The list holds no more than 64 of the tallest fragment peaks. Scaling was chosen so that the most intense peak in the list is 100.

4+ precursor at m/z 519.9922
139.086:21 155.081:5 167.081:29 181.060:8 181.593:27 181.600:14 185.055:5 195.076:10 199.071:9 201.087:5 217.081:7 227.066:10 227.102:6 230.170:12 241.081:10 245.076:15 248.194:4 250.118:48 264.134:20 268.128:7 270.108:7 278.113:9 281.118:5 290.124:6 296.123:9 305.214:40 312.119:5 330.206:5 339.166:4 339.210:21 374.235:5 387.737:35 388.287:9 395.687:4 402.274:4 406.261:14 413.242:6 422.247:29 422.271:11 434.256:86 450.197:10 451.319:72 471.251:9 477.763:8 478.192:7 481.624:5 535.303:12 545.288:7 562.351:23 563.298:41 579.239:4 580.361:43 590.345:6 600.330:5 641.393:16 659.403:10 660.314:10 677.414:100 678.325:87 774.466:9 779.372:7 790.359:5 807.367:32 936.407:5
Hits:
1. (tmtpro)-EEDEEAES(ph)PPEK(tmtpro): 0.99
Chemical formula: C72[13C]14H136N15[15N]4O37P
Error: -1.7 ppm
Cleavages seen: 9 of 11
Species: Mus musculus
Assignments:
139.086 21 ?
155.081 5 ?
167.081 29 ?
181.060 8 ?
181.593 27 ?
181.600 14 ?
185.055 5 ?
195.076 10 ?
199.071 9 ?
201.087 5 int. EA
217.081 7 int. ED-CO
227.066 10 int. ED-H2O
227.102 6 int. PE
230.170 12 ?
241.081 10 ?
245.076 15 int. ED
248.194 4 ?
250.118 48 ?
264.134 20 ?
268.128 7 ?
270.108 7 ?
278.113 9 ?
281.118 5 ?
290.124 6 ?
296.123 9 ?
305.214 40 whole tag
312.119 5 ?
330.206 5 y3-H2O++
339.166 4 ?
339.210 21 y3++
374.235 5 ?
387.737 35 y4++
388.287 9 ?
395.687 4 ?
402.274 4 ?
406.261 14 a1
413.242 6 ?
422.247 29 y5-H3PO4++
422.271 11 ?
434.256 86 b1
450.197 10 ?
451.319 72 y1
471.251 9 ?
477.763 8 ?
478.192 7 ?
481.624 5 ?
535.303 12 a2
545.288 7 b2-H2O
562.351 23 y2-H2O
563.298 41 b2
579.239 4 ?
580.361 43 y2
590.345 6 ?
600.330 5 ?
641.393 16 ?
659.403 10 y3-H2O
660.314 10 b3-H2O
677.414 100 y3
678.325 87 b3
774.466 9 y4
779.372 7 a4
790.359 5 ?
807.367 32 b4
936.407 5 b5

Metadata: The specimen is from Mus musculus. The study asks which genetic factors drive protein phosphorylation across genetically diverse mice. Heart, kidney and liver from one male and one female mouse of each of 58 Collaborative Cross strains were profiled for proteins, phosphopeptides and transcripts. Phosphorylation QTL were mapped and mediation analysis identified kinases and other regulators. Each run is a TMT multiplex of many mice. Sample details: strain: Collaborative Cross strains (mixed in multiplex); material: heart; treatment: fasted 6 hours; extract: Fe-NTA phosphopeptide enrichment; multiplexed samples: male and female mice of 58 Collaborative Cross strains plus pooled reference. The proteins had been digested by trypsin. MS/MS fragmentation: HCD.